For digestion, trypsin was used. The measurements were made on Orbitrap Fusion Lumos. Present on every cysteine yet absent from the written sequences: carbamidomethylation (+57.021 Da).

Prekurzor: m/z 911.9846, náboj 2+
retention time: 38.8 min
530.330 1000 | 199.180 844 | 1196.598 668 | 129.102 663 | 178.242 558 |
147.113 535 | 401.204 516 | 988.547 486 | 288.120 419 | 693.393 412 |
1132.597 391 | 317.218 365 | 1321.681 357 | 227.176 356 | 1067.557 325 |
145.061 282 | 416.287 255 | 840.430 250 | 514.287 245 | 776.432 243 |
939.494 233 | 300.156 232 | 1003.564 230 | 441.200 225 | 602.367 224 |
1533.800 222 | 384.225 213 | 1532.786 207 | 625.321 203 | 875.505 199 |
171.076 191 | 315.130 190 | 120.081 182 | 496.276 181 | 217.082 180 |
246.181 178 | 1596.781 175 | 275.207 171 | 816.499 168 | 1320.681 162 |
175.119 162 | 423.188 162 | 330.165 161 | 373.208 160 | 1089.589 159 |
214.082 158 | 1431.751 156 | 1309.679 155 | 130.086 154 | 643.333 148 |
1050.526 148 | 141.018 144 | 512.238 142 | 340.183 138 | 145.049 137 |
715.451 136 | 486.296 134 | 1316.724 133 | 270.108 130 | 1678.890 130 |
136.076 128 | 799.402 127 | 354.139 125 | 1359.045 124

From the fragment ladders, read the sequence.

The 2+ precursor ion, m/z 911.9846, has neutral mass 1821.955 Da.

y-ion ladder, read starting at the C-terminus, from H2O plus a proton (19.018):
y1 147.113: +128.095 = K
y2 275.207: +128.094 = K
y 530.330: +255.123 = a gap of unknown composition
y 693.393: +163.063 = Y
y 840.430: +147.037 = M(+15.99)
y 939.494: +99.064 = V
y 1067.557: +128.063 = Q
y 1196.598: +129.041 = E
y 1309.679: +113.081 = L/I
y 1596.781: +287.102 = a gap of unknown composition
From the last y ion up to MH+: 226.18 = maybe L/I + L/I

Series: b; read from: N-terminus; start: a proton (1.007):
b2 227.176: +226.169 = maybe L/I + L/I
b 514.287: +287.111 = a gap (could be T + W, in either order)

These steps get as far as <226.169><287.111>LEQVM[Oxidation]Y<255.123>KK, leaving the gaps open. Any L could be I.

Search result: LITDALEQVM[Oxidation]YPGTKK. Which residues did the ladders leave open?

226.169 = LI (calculated 226.168)
287.111 = TDA (calculated 287.112)
255.123 = PGT (calculated 255.122)
Peptide mass: 1821.955 Da (calculated).

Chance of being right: 0.99
Peaks accounted for: 129.102: y1-H2O, 130.086: y1-NH3, 136.076: Y immonium, 147.113: y1, 199.180: a2, 227.176: b2, 270.108: TDA-H2O internal, 275.207: y2, 288.120: TDA internal, 300.156: DAL internal, 330.165: ITD internal, 384.225: PGTK internal, 401.204: ITDA internal, 486.296: a5, 496.276: b5-H2O, 514.287: b5, 530.330: y5, 693.393: y6, 776.432: y7-CH4SO, 840.430: y7, 939.494: y8, 1050.526: y9-NH3, 1067.557: y9, 1132.597: y10-CH4SO, 1196.598: y10, 1309.679: y11, 1316.724: y12-CH4SO, 1431.751: y13-CH4SO, 1532.786: y14-CH4SO, 1533.800: y14-CH4SO M+1, 1596.781: y14